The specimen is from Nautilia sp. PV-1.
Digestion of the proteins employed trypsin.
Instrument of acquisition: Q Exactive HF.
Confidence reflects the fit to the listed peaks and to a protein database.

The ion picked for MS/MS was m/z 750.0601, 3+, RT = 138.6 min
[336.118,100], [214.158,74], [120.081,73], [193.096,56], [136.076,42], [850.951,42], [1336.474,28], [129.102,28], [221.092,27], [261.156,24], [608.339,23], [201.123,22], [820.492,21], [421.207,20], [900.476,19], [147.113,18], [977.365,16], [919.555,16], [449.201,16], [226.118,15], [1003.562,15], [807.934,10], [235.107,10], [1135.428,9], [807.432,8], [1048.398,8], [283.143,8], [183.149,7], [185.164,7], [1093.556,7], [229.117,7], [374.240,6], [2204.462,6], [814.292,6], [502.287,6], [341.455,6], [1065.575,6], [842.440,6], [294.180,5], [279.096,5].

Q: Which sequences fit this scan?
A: GYDIVSGGTDNHLVLVSFLNK (near certain, 99%)

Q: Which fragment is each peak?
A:
b3 336.12
F immonium 120.08
a2 193.10
Y immonium 136.08
y16^2 850.95
y1-H2O 129.10
b2 221.09
y2 261.16
y5 608.34
int DI-CO 201.12
y7 820.49
a4 421.21
y17^2 900.48
y1 147.11
y8 919.56
b4 449.20
y15^2 isotope 807.93
int SF 235.11
y15^2 807.43
int DI 229.12
y3 374.24
y16-NH3^2 842.44
int YD 279.10

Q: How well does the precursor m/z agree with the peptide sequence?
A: The computed m/z is 750.0585; the error is therefore +2.2 ppm.

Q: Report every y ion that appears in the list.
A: y1, y2, y3, y5, y7, y8, y15, y16 and y17.